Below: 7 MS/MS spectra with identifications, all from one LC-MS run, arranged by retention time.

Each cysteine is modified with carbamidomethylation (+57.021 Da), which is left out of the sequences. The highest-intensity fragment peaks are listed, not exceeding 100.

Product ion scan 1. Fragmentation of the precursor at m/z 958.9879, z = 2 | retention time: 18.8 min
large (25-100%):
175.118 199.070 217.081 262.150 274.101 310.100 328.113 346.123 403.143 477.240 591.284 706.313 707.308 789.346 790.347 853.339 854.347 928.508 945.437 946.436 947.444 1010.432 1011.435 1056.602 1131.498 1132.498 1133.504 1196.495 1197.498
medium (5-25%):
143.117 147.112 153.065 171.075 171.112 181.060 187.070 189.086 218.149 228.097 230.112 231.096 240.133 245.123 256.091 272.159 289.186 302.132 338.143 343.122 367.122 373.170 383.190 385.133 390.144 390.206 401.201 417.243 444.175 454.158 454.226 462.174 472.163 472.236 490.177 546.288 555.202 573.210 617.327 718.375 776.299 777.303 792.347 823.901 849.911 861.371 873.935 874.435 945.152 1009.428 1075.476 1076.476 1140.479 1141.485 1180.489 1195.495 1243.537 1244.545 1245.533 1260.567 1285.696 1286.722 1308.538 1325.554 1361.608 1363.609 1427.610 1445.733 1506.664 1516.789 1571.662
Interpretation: AVTEACTQKPLTAEQAAK (secure, 99%)
Theoretical neutral mass: 1915.9673 Da | Residues whose order the peaks leave open: A1-V2, T7-Q8, P10-L11
Matched peaks: 143.117 (a2); 147.112 (y1); 171.112 (b2); 218.149 (y2); 272.159 (b3); 289.186 (y3); 383.190 (b4-H2O); 401.201 (b4); 417.243 (y4); 454.226 (b5-H2O); 472.236 (b5); 546.288 (y5); 617.327 (y6); 718.375 (y7); 861.371 (b8); 873.935 (y16 2+); 874.435 (y16 2+ M+1); 928.508 (y9); 1056.602 (y10); 1285.696 (y12); 1445.733 (y13); 1516.789 (y14)

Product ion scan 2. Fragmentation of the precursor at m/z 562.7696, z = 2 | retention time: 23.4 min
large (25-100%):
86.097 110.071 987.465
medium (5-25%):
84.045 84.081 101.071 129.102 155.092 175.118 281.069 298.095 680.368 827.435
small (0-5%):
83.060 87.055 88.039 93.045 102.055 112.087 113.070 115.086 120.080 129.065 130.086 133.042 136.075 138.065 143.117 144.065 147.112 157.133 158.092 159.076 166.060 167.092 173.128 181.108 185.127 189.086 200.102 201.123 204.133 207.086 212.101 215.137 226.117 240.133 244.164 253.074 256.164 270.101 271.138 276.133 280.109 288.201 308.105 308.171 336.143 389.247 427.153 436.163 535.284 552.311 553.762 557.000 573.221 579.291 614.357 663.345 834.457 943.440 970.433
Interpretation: HCFQYTIR (secure, 99%)
Theoretical neutral mass: 1123.5233 Da | Residues whose order the peaks leave open: none
Matched peaks: 84.045 (imm Q-NH3); 86.097 (imm L/I); 101.071 (imm Q); 110.071 (imm H); 112.087 (imm R-NH3); 120.080 (imm F); 133.042 (imm C(cam)); 136.075 (imm Y); 158.092 (y1-NH3); 175.118 (y1); 215.137 (TI internal); 270.101 (a2); 276.133 (FQ internal); 280.109 (CF-CO internal); 288.201 (y2); 298.095 (b2); 308.105 (CF internal); 389.247 (y3); 427.153 (b3-H2O); 436.163 (CFQ internal); 535.284 (y4-NH3); 552.311 (y4); 553.762 (precursor-H2O 2+); 573.221 (b4); 663.345 (y5-NH3); 680.368 (y5); 827.435 (y6); 970.433 (y7-NH3); 987.465 (y7)

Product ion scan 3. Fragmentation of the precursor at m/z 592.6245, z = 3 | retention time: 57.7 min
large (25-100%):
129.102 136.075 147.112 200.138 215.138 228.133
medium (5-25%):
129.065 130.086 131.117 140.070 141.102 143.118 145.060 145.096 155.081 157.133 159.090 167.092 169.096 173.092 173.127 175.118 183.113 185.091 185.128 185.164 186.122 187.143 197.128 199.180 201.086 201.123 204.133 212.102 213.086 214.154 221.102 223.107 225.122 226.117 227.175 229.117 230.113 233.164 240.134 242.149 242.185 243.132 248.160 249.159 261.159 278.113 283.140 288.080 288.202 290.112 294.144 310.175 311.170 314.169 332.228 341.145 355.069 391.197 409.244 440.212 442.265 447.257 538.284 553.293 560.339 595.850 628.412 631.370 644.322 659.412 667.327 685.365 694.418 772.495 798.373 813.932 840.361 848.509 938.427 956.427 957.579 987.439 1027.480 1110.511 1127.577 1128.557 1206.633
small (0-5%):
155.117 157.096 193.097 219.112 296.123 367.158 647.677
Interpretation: GSYLNITAGTMEEVYK (secure, 99%)
Theoretical neutral mass: 1774.8448 Da | Residues whose order the peaks leave open: G1-S2, Y3-T7, G9-T10
Matched peaks: 129.102 (y1-H2O); 130.086 (y1-NH3); 136.075 (imm Y); 145.060 (b2); 147.112 (y1); 212.102 (TAG-H2O internal); 230.113 (TAG internal); 290.112 (b3-H2O); 310.175 (y2); 391.197 (YLN internal); 409.244 (y3); 442.265 (LNIT internal); 538.284 (y4); 667.327 (y5); 798.373 (y6); 938.427 (y8-H2O); 956.427 (y8); 1027.480 (y9); 1110.511 (y10-H2O)

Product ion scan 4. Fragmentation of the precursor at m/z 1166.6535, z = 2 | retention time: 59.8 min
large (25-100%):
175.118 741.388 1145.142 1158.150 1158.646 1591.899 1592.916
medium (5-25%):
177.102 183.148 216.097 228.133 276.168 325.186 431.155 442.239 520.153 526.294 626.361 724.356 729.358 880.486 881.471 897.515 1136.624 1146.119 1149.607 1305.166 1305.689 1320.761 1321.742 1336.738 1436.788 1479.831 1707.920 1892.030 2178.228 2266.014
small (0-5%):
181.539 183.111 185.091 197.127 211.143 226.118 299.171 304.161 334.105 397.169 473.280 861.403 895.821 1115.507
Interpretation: RGVEAIDLGTPINVPVGTPTLGR (probable, 90%)
Theoretical neutral mass: 2331.2910 Da | Residues whose order the peaks leave open: R1-E4, A5-I6, L8-T10, P11-V14, P15-G22
Matched peaks: 175.118 (y1); 325.186 (PIN internal); 442.239 (b4); 526.294 (y5-NH3); 626.361 (b6); 724.356 (b7-NH3); 741.388 (b7); 880.486 (y9-NH3); 897.515 (y9); 1158.150 (precursor-NH3 2+); 1158.646 (precursor-NH3 2+ M+1); 1320.761 (y13); 1591.899 (y16)

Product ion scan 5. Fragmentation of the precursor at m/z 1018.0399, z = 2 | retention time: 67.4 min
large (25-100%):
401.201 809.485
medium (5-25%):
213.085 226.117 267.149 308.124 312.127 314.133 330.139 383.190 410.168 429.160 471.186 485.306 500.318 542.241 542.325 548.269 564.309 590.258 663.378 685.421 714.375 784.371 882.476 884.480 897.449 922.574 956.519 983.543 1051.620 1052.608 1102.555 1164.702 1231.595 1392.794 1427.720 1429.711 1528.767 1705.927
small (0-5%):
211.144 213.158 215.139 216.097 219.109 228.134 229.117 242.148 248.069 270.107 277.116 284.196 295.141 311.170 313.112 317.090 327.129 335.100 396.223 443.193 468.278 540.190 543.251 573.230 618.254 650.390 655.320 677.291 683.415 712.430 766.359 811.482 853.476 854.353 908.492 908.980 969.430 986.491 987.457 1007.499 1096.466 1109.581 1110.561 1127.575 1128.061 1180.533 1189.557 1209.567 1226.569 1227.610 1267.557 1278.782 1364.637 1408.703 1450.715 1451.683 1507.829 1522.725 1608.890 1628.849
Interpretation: NSQPTDDLLEIPGIGPAAVK (secure, 99%)
Theoretical neutral mass: 2034.0633 Da | Residues whose order the peaks leave open: N1-Q3, D7-L8, G13-I14, P16-K20
Matched peaks: 226.117 (GPA internal); 228.134 (GIG internal); 242.148 (AAV internal); 312.127 (b3-H2O); 313.112 (b3-NH3); 314.133 (PTD internal); 330.139 (b3); 410.168 (b4-NH3); 429.160 (PTDD internal); 468.278 (y5-NH3); 485.306 (y5); 542.241 (PTDDL internal); 542.325 (y6); 712.430 (y8); 809.485 (y9); 853.476 (y17 2+); 854.353 (b8-NH3); 908.492 (y18-H2O 2+); 908.980 (y18-NH3 2+); 922.574 (y10); 1051.620 (y11); 1096.466 (b10-NH3); 1164.702 (y12); 1209.567 (b11-NH3); 1226.569 (b11); 1392.794 (y14); 1507.829 (y15); 1608.890 (y16); 1705.927 (y17)

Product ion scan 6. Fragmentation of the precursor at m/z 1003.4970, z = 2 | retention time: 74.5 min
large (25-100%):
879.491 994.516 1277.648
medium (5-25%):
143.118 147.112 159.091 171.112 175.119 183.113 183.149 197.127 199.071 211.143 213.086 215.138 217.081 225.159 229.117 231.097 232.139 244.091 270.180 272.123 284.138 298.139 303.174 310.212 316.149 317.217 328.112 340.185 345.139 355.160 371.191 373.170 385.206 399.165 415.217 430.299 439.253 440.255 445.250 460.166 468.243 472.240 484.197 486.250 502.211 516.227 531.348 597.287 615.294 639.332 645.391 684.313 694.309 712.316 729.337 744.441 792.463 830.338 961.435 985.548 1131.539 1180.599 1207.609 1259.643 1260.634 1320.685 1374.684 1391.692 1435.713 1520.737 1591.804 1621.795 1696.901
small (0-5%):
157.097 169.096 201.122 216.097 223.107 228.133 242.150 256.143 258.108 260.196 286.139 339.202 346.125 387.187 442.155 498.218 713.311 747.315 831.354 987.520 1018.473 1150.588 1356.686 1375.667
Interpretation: LGVDTENPWDSFNTLGIK (secure, 99%)
Theoretical neutral mass: 2004.9793 Da | Residues whose order the peaks leave open: L1-G2
Matched peaks: 143.118 (a2); 147.112 (y1); 157.097 (GV internal); 159.091 (imm W); 171.112 (b2); 197.127 (TL-H2O internal); 199.071 (DT-H2O internal); 213.086 (TE-H2O internal); 215.138 (TL internal); 216.097 (NT internal); 217.081 (DT internal); 231.097 (TE internal); 244.091 (EN internal); 256.143 (PW-CO internal); 260.196 (y2); 270.180 (b3); 272.123 (GVD internal); 284.138 (PW internal); 298.139 (VDT-H2O internal); 316.149 (VDT internal); 317.217 (y3); 328.112 (DTE-H2O internal); 345.139 (TEN internal); 346.125 (DTE internal); 373.170 (GVDT internal); 385.206 (b4); 399.165 (PWD internal); 430.299 (y4); 460.166 (DTEN internal); 468.243 (b5-H2O); 486.250 (b5); 531.348 (y5); 597.287 (b6-H2O); 615.294 (b6); 639.332 (y11 2+); 645.391 (y6); 712.316 (b7-NH3); 729.337 (b7); 792.463 (y7); 879.491 (y8); 994.516 (y9); 1180.599 (y10); 1259.643 (y11-H2O); 1277.648 (y11); 1391.692 (y12); 1520.737 (y13); 1621.795 (y14)

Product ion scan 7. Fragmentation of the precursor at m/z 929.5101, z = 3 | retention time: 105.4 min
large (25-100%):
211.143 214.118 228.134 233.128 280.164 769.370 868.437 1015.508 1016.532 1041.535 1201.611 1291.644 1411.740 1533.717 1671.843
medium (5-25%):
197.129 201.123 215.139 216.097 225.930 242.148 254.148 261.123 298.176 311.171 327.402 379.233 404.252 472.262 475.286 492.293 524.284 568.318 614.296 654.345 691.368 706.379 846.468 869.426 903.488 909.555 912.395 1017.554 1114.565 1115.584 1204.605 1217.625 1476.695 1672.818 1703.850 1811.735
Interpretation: ALVQLSYAIGVPYPLSVFVDSYGTVK (probable, 90%)
Theoretical neutral mass: 2785.4942 Da | Residues whose order the peaks leave open: A1-A8, I9-V11, P12-Y13, P14-L15, S21-Y22, G23-K26
Matched peaks: 242.148 (AIG internal); 254.148 (GVP internal); 280.164 (PLS-H2O internal); 298.176 (PLS internal); 404.252 (y4); 654.345 (y6); 706.379 (y13 2+); 769.370 (y7); 846.468 (b8); 868.437 (y8); 1015.508 (y9); 1114.565 (y10); 1201.611 (y11); 1411.740 (y13); 1671.843 (y15)

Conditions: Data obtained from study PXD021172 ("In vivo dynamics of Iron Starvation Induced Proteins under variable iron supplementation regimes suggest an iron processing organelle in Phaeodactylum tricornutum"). Material from Phaeodactylum tricornutum was analysed. Experimental condition: material: cells. Peptides were produced with trypsin as the protease. The experiment used Q Exactive Plus as its mass spectrometer.